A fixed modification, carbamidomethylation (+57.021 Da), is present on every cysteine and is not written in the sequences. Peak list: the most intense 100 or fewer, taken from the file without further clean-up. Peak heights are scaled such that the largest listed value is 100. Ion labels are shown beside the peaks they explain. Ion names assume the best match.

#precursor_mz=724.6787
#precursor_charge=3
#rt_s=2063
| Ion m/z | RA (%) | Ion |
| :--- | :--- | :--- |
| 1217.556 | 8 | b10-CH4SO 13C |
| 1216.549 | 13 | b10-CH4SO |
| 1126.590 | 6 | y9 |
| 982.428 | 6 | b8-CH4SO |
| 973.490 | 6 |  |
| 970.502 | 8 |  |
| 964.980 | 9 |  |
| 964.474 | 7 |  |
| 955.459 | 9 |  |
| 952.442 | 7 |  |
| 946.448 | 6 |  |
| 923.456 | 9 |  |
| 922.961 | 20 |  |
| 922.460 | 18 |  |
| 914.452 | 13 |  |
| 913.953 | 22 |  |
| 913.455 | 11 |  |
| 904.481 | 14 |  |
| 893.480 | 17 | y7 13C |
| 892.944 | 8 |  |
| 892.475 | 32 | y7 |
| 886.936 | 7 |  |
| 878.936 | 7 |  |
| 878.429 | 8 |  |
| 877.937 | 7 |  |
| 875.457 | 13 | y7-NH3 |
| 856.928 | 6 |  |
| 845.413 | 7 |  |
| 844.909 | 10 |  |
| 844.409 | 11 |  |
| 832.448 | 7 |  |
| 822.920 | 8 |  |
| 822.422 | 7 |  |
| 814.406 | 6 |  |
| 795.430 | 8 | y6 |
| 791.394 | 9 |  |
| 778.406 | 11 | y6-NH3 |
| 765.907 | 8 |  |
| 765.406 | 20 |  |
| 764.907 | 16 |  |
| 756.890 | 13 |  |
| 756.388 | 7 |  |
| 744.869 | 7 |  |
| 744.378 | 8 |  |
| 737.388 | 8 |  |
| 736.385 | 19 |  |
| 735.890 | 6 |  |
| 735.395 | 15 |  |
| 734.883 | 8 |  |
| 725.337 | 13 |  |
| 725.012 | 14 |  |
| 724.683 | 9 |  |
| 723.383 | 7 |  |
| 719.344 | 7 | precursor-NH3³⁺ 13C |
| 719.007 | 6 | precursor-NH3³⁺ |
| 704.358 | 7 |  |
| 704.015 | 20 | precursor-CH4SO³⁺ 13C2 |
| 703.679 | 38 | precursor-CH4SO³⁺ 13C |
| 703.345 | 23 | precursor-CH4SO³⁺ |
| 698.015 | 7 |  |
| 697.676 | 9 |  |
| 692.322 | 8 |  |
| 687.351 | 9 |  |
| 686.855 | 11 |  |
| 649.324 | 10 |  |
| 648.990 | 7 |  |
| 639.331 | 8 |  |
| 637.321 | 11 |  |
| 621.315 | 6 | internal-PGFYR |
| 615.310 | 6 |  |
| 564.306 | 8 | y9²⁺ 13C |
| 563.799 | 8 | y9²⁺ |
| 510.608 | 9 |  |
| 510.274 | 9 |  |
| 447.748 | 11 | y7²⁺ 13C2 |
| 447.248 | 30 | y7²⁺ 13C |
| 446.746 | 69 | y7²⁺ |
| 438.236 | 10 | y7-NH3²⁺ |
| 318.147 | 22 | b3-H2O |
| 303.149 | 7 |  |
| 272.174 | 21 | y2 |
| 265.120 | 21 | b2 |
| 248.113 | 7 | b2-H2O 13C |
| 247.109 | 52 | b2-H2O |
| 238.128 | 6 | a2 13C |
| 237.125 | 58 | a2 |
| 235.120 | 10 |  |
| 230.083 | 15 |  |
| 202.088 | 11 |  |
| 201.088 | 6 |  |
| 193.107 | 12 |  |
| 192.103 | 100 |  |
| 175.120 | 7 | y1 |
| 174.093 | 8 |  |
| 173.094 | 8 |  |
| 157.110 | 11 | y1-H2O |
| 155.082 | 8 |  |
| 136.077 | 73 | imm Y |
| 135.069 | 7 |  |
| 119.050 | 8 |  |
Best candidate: YTAEDM[Oxidation]YRPHPGFYRPR, 0.99
Modifications: oxidation on M6
Chemical formula: C98H138N28O27S
Error: +6.2 ppm
Share of listed intensity explained: 45%
Bonds covered: 6 of 16
Protein: Voltage-dependent calcium channel gamma-5 subunit (CACNG5, Q9UF02)
Taxon: Homo sapiens
Residues the ladder does not order: Y1-T2, A3-R8, P9-H10, G12-R15

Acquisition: This sample is of Homo sapiens origin. Protease: trypsin. The experiment used HCD for fragmentation.